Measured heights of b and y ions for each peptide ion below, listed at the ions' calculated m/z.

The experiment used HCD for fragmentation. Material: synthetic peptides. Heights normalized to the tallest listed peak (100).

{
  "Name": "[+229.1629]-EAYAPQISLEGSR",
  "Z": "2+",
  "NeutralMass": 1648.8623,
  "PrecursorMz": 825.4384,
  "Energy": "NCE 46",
  "peaks": [[175.119, 40, "y1"], [262.151, 5, "y2"], [319.172, 37, "y3"], [359.213, 100, "b1"], [381.211, 2, "y7^2"], [430.250, 89, "b2"], [448.215, 6, "y4"], [561.299, 5, "y5"], [593.313, 75, "b3"], [646.336, 2, "y12^2"], [648.331, 7, "y6"], [664.350, 70, "b4"], [761.403, 7, "b5"], [889.474, 12, "y8"], [986.527, 7, "y9"], [1057.564, 3, "y10"], [1220.627, 1, "y11"], [1291.664, 2, "y12"]]
}

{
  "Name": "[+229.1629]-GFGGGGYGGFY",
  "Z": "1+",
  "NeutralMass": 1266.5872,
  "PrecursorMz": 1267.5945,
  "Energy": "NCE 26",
  "peaks": [[287.192, 10, "b1"], [434.260, 29, "b2"], [491.282, 21, "b3"], [548.303, 21, "b4"], [605.324, 27, "b5"], [606.256, 1, "y5"], [662.346, 35, "b6"], [720.299, 1, "y7"], [777.320, 2, "y8"], [825.409, 79, "b7"], [834.342, 8, "y9"], [882.431, 50, "b8"], [939.452, 60, "b9"], [981.410, 11, "y10"], [1086.521, 100, "b10"]]
}

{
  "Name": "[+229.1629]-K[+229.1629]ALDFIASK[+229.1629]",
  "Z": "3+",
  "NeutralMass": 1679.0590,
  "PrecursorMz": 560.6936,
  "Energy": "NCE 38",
  "peaks": [[294.218, 3, "b1^2"], [329.736, 9, "b2^2"], [376.276, 7, "y1"], [386.278, 9, "b3^2"], [443.792, 100, "b4^2"], [463.308, 18, "y2"], [517.326, 32, "b5^2"], [534.345, 36, "y3"], [573.868, 17, "b6^2"], [587.428, 2, "b1"], [609.387, 9, "b7^2"], [647.429, 9, "y4"], [652.903, 2, "b8^2"], [658.465, 2, "b2"], [794.497, 17, "y5"], [886.576, 5, "b4"], [909.524, 5, "y6"], [1022.608, 1, "y7"], [1033.645, 3, "b5"], [1093.646, 2, "y8"], [1146.729, 2, "b6"], [1217.766, 1, "b7"]]
}

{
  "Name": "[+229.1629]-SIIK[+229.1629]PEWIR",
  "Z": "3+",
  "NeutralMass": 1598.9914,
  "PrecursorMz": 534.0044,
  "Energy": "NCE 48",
  "peaks": [[175.119, 100, "y1"], [288.203, 11, "y2"], [317.202, 55, "b1"], [430.286, 57, "b2"], [450.818, 52, "b4^2"], [474.282, 30, "y3"], [499.344, 6, "b5^2"], [529.321, 2, "y6^2"], [543.370, 32, "b3"], [563.865, 41, "b6^2"], [585.863, 3, "y7^2"], [603.325, 3, "y4"], [642.406, 3, "y8^2"], [700.378, 30, "y5"], [713.447, 2, "b8^2"], [1057.636, 3, "y6"]]
}